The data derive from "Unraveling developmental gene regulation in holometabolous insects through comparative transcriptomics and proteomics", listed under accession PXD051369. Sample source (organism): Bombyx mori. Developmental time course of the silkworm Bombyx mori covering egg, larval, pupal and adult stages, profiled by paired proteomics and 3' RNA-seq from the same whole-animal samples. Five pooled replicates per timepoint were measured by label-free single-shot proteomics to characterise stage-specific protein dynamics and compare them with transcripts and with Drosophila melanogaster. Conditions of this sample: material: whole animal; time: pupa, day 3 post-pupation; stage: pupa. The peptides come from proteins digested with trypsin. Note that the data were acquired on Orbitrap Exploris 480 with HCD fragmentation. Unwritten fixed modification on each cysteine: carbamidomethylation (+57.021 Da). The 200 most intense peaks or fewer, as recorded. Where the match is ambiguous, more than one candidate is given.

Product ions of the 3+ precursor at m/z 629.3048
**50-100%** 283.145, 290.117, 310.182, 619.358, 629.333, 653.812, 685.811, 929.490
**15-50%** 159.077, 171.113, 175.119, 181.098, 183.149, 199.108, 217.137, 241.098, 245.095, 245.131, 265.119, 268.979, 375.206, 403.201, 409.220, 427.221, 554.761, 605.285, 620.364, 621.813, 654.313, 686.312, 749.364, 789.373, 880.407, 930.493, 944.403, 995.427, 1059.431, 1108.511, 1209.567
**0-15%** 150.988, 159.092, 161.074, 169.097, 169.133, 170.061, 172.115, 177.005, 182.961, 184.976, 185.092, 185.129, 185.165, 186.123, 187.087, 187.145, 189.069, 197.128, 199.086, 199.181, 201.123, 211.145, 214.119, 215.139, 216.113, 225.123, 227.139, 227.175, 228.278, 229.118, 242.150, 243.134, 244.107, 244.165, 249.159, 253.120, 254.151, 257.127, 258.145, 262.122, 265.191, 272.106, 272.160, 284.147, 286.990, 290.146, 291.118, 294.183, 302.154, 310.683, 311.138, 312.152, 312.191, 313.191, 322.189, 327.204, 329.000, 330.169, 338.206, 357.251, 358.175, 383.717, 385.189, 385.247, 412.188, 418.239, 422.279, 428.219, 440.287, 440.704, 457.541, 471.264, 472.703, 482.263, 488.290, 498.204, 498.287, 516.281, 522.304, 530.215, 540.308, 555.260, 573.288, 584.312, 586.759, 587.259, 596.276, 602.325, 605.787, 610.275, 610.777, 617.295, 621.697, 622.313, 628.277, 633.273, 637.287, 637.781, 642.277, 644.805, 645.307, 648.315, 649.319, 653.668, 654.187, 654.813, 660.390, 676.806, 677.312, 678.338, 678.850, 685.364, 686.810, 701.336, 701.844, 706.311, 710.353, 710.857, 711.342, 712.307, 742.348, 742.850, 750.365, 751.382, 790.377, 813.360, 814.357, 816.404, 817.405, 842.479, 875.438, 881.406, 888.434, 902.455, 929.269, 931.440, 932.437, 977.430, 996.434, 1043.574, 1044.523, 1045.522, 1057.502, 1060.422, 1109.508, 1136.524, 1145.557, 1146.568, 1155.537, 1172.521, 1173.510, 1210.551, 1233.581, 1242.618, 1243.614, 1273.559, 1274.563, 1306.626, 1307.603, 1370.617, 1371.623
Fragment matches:
175.12	y1 +R
290.15	y2 +D
418.24	y3 +K
283.15	y4^2 +M[Oxidation]
712.31	y5 +M[Oxidation]
813.36	y6 +T
944.40	y7 +M
472.70	y7^2
1059.43	y8 +D
530.22	y8^2
1172.52	y9 +L
586.76	y9^2
1273.56	y10 +T
637.29	y10^2
1370.62	y11 +P
685.81	y11^2
742.35	y12^2 +L
159.08	b2 +TG
290.12	b3 +M
403.20	b4 +L
516.28	b5 +L
648.32	y5-CH4SO
749.36	y6-CH4SO
880.41	y7-CH4SO
440.70	y7-CH4SO^2
995.43	y8-CH4SO
1108.51	y9-CH4SO
554.76	y9-CH4SO^2
1209.57	y10-CH4SO
605.29	y10-CH4SO^2
653.81	y11-CH4SO^2
676.81	y11-H2O^2
710.35	y12-CH4SO^2
272.11	b3-H2O
385.19	b4-H2O
262.12	a3
375.21	a4
488.29	a5
294.18	int(LPT-H2O)
302.15	int(GML)
312.19	int(LPT)
330.17	int(TLD)
427.22	int(PTLD)
291.12	b3 isotope
555.26	y9-CH4SO^2 isotope
587.26	y9^2 isotope
605.79	y10-CH4SO^2 isotope
649.32	y5-CH4SO isotope
654.31	y11-CH4SO^2 isotope
654.81	y11-CH4SO^2 2nd isotope
677.31	y11-H2O^2 isotope
686.31	y11^2 isotope
686.81	y11^2 2nd isotope
710.86	y12-CH4SO^2 isotope
742.85	y12^2 isotope
750.37	y6-CH4SO isotope
814.36	y6 isotope
881.41	y7-CH4SO isotope
996.43	y8-CH4SO isotope
1109.51	y9-CH4SO isotope
1274.56	y10 isotope
1371.62	y11 isotope
ID: TGMLLPTLDMTM[Oxidation]M[Oxidation]KDR
Probability: 98%
Not ruled out: n/a
PTMs: oxidation on M12 and oxidation on M13 | Precursor mass error: +5.7 ppm | Intensity explained: 45% | Cleavages seen: 14 of 15 | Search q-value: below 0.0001 | Observed mass: 1884.893 Da